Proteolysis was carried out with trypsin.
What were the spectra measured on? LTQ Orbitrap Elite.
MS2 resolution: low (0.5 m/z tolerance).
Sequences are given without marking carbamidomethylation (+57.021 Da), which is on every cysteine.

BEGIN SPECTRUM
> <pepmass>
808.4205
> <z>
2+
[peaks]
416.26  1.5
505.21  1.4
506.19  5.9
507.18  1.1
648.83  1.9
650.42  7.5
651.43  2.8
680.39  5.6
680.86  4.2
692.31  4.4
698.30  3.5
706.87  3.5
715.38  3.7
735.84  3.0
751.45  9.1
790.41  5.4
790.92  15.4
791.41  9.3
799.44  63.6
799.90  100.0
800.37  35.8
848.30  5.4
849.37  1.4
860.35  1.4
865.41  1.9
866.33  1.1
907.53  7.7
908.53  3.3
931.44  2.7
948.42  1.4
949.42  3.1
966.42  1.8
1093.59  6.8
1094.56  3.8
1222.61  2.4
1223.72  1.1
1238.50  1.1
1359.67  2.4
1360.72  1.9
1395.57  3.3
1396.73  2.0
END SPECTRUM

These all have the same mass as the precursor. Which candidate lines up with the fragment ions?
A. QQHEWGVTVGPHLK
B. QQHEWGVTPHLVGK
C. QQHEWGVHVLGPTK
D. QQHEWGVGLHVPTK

The answer is B, QQHEWGVTPHLVGK.

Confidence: confident
Assigned peaks: y4 = 416.26, y6 = 650.42, y7 = 751.45, y9 = 907.53, y10 = 1093.59, y11 = 1222.61, y12 = 1359.67, y12++ = 680.39, b7 = 865.41, b8 = 966.42, b12++ = 706.87, b4-H2O = 505.21, b4-NH3 = 506.19, b5-NH3 = 692.31, b7-NH3 = 848.30, b8-H2O = 948.42, b8-NH3 = 949.42, b12-NH3 = 1395.57, prec-H2O++ = 799.90, b4-NH3 isotope = 507.18, y6 isotope = 651.43, b7-NH3 isotope = 849.37, b7 isotope = 866.33, y9 isotope = 908.53, y10 isotope = 1094.56, y11 isotope = 1223.72, y12 isotope = 1360.72, b12-NH3 isotope = 1396.73